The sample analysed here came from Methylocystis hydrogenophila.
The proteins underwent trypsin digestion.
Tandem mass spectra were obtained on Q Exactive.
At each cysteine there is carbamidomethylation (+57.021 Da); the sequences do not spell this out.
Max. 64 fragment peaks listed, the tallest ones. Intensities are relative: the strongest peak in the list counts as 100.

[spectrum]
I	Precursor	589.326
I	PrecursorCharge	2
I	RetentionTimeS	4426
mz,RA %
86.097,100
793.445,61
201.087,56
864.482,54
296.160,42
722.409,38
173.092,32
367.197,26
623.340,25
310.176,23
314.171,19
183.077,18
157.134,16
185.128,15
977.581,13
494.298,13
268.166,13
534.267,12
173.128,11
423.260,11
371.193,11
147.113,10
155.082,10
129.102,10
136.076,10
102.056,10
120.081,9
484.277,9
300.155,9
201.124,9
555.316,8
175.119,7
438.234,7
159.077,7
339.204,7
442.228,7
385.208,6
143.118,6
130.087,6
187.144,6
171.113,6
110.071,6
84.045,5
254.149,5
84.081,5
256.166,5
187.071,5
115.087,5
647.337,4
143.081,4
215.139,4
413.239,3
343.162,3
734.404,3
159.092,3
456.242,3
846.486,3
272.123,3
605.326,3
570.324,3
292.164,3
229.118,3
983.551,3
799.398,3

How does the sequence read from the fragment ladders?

The precursor ion (m/z 589.326, charge 2+) has a neutral mass of 1176.637 Da.

From the C-terminus, the y series, with water plus one proton (19.018) as its origin:
y1 147.113: +128.095 = K
y2 310.176: +163.063 = Y
y3 423.260: +113.084 = L/I
y4 494.298: +71.038 = A
y5 623.340: +129.042 = E
y6 722.409: +99.069 = V
y7 793.445: +71.036 = A
y8 864.482: +71.037 = A
Final y -> MH+: 313.16 = a stretch of undetermined residues

b ions, from the N-terminus, starting at a proton (1.007):
b2 201.087: +200.080 = perhaps A + E (order unknown)
b3 314.171: +113.084 = L/I
b4 385.208: +71.037 = A
b5 456.242: +71.034 = A
b6 555.316: +99.074 = V

Partial sequence: <200.080>LAAVEALYK. L stands for leucine or isoleucine, which have the same mass.

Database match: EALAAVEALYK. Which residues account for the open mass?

200.080 Da is EA, whose residues add up to 200.080.
The peptide's calculated mass is 1176.639 Da.

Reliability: firm
Matched peaks: 84.045 -> imm(E-H2O), 84.081 -> imm(K-NH3), 86.097 -> imm(L/I), 102.056 -> a1, 115.087 -> internal-AA-CO, 129.102 -> y1-H2O, 130.087 -> y1-NH3, 136.076 -> imm(Y), 143.081 -> internal-AA, 143.118 -> internal-AV-CO, 147.113 -> y1, 157.134 -> internal-AL-CO, 171.113 -> internal-AV, 173.092 -> a2, 183.077 -> b2-H2O, 185.128 -> internal-AL, 201.087 -> b2, 201.124 -> internal-VE-CO, 229.118 -> internal-VE, 256.166 -> internal-ALA, 292.164 -> y2-H2O, 296.160 -> b3-H2O, 300.155 -> internal-AVE, 310.176 -> y2, 314.171 -> b3, 367.197 -> b4-H2O, 371.193 -> internal-AAVE, 385.208 -> b4, 413.239 -> internal-VEAL, 423.260 -> y3, 438.234 -> b5-H2O, 456.242 -> b5, 494.298 -> y4, 555.316 -> b6, 605.326 -> y5-H2O, 623.340 -> y5, 722.409 -> y6, 793.445 -> y7, 864.482 -> y8